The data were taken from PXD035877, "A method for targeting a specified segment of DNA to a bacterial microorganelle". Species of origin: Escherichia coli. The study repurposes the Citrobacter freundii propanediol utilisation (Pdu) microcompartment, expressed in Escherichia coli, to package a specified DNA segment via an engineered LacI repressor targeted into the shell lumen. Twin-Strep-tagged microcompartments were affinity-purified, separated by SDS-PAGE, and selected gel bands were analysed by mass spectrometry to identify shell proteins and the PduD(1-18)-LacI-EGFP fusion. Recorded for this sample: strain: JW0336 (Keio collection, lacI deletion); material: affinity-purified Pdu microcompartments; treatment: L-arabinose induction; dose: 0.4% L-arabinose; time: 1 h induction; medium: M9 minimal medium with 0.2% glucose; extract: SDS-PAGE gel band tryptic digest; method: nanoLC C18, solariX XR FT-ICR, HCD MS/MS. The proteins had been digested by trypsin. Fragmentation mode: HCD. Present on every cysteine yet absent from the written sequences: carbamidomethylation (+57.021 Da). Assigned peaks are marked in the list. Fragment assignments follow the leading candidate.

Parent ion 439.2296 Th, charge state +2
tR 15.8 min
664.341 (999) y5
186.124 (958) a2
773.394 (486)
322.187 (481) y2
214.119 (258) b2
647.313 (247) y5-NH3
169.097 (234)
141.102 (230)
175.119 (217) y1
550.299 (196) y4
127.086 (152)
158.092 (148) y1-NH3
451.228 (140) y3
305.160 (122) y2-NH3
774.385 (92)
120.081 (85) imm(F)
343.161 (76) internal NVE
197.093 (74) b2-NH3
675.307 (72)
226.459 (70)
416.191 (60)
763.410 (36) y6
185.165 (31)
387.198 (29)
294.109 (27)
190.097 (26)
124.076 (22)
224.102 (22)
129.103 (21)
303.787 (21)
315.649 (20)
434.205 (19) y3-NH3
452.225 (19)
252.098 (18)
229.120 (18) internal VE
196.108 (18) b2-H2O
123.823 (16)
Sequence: NVNVEFR
Est. probability: 0.99
Mass error: -0.8 ppm
Bond coverage: 6 of 6
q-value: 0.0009
Species: Escherichia coli
Precursor neutral mass: 876.445 Da
Residues whose order the peaks leave open: none